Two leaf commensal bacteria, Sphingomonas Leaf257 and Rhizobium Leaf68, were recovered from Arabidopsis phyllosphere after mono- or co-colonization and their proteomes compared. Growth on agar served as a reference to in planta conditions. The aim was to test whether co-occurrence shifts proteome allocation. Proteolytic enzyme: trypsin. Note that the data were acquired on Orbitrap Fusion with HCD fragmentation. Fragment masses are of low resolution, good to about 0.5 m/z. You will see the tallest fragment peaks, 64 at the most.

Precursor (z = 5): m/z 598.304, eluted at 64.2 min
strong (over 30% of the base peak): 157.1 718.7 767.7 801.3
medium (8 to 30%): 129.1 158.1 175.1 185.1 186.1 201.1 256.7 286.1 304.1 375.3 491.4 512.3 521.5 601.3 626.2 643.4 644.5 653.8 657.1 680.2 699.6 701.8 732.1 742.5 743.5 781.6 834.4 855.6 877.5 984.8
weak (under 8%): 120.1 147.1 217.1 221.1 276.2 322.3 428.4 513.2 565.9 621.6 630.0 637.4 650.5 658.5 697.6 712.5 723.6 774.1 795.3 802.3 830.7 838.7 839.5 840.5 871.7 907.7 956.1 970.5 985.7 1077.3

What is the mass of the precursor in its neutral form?
The calculation (m/z − 1.00728) × 5 returns 2986.484 Da.

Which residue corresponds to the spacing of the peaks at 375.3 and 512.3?
Observed 137.0, residue mass 137.1, matched to histidine (H).

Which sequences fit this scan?
AISSEVTFGKGPHDVGFKC[Carbamidomethyl]DIVMHVTR (99%)

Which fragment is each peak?
157.1  a2 or y1-18
801.3  y21(3+)
767.7  y20(3+)
718.7  y19(3+)
834.4  y22(3+)
643.4  y5
512.3  y4
984.8  y17(2+)
185.1  b2
742.5  y6
781.6  y13(2+)
521.5  y13(3+)
175.1  y1
644.5  y5 13C
375.3  y3
626.2  y5-17
699.6  y18(3+)
743.5  y6 13C
732.1  y12(2+)
256.7  y4(2+)
855.6  y7
630.0  y10(2+)
956.1  y16(2+)
970.5  y8
565.9  y9(2+)
276.2  y2
907.7  y15(2+)
120.1  imm F
1077.3  y19(2+)
428.4  y7(2+)
322.3  y5(2+)
513.2  y4 13C